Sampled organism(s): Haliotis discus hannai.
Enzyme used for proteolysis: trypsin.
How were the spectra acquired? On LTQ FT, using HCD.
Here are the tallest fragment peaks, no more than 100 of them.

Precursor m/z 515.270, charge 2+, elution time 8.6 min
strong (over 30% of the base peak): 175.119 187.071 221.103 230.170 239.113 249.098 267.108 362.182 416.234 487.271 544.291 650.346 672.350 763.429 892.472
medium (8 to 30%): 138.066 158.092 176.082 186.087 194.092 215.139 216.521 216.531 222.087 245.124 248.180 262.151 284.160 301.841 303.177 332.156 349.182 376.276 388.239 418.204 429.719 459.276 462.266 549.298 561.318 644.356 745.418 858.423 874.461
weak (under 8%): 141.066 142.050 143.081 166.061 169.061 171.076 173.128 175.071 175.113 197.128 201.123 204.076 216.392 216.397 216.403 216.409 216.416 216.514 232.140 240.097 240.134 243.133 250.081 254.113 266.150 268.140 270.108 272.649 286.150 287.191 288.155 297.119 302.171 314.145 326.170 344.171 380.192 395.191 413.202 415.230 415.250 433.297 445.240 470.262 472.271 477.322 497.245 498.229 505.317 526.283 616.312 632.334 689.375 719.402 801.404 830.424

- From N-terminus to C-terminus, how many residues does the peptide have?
  The peptide is 9 residues long.

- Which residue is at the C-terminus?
  R = arginine.

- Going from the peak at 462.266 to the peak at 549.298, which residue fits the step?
  The interval measures 87.032 and matches serine (S), residue mass 87.032.

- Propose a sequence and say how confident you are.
  HELTSLSSR
Chance of being right: 0.99
Other contenders: none

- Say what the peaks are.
  y1-NH3 158.092; internal SL-CO 173.128; internal SS 175.071; y1 175.119; internal LT-H2O 197.128; internal SL 201.123; internal LT 215.139; a2 239.113; internal EL 243.133; y2-NH3 245.124; b2-H2O 249.098; y2 262.151; y5-H2O++ 266.150; b2 267.108; internal LTS-H2O 284.160; internal SLS 288.155; internal LTS 302.171; y3-NH3 332.156; y3 349.182; b3-H2O 362.182; b3 380.192; y4-NH3 445.240; y4 462.266; y5 549.298; y6-H2O 632.334; y6 650.346; y7-H2O 745.418; y7 763.429; y8-H2O 874.461; y8 892.472

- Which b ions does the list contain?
  b2 and b3.

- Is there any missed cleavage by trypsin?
  Missed sites: 0.